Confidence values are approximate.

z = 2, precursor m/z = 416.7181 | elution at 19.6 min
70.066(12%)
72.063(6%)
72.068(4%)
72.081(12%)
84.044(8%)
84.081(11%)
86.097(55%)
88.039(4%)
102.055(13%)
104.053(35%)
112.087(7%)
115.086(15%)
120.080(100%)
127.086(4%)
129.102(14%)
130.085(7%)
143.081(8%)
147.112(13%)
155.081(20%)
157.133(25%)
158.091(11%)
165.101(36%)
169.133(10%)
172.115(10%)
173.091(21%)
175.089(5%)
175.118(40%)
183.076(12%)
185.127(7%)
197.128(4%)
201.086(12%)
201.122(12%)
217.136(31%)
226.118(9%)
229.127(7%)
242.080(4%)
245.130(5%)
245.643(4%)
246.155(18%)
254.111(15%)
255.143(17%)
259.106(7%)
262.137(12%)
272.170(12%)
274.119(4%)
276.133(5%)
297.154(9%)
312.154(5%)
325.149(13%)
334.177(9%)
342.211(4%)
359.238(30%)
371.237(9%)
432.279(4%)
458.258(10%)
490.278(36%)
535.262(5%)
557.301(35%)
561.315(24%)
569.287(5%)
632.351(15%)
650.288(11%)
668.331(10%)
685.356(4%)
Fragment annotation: {"175.118": "y1+", "246.155": "y2+", "359.238": "y3+", "490.278": "y4+", "245.643": "y4++", "561.315": "y5+", "632.351": "y6+", "201.086": "b2+", "158.091": "y1-NH3+", "229.127": "y2-NH3+", "342.211": "y3-NH3+", "183.076": "b2-H2O+", "254.111": "b3-H2O+", "325.149": "b4-H2O+", "102.055": "a1+", "173.091": "a2+", "274.119": "int(AAM)", "84.044": "immonium E-H2O", "86.097": "immonium L/I", "104.053": "immonium M", "112.087": "immonium R-NH3"}
Putative peptide: EAAAMLAR
Posterior probability: 99%
Formula: C34H61N11O11S
Matched intensity: 41%
Cleavages seen: 6 of 7
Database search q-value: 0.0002
Observed mass: 831.422 Da

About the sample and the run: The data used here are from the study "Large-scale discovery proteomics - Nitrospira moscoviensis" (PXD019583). Species sampled: Nitrospira moscoviensis. The peptides come from proteins digested with trypsin. Instrument | Q Exactive.